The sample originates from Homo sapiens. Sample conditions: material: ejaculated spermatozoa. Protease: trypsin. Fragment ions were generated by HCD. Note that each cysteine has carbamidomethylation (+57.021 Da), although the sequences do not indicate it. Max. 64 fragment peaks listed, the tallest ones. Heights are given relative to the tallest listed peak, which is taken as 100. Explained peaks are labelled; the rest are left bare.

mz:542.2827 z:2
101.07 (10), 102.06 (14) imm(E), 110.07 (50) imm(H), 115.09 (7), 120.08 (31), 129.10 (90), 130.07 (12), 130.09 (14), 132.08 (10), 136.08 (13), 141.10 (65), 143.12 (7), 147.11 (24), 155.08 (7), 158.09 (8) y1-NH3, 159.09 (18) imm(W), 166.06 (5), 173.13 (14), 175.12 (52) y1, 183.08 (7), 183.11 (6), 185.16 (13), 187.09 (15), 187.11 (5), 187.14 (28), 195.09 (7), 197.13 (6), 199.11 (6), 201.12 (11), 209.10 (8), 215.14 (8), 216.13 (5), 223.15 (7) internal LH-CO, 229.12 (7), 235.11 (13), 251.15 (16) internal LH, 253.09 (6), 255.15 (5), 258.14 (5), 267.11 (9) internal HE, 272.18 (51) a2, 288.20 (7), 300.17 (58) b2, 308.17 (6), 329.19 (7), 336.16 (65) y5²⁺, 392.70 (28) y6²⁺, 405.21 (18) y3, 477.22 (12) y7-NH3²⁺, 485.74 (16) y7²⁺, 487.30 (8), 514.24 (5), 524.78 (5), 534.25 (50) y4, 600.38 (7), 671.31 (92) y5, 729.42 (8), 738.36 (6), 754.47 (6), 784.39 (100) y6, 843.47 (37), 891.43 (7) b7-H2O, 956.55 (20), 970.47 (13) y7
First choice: LWLHETER - almost certain
Molecular formula: C49H74N14O14
Matched intensity: 54%
Bond coverage: 6 of 7
Source protein: Dynein axonemal heavy chain 17 (DNAH17, Q9UFH2)
Protein positions: 2683-2690
Species: Homo sapiens
Observed mass: 1082.551 Da
Order not fixed by the main ion series: T6-E7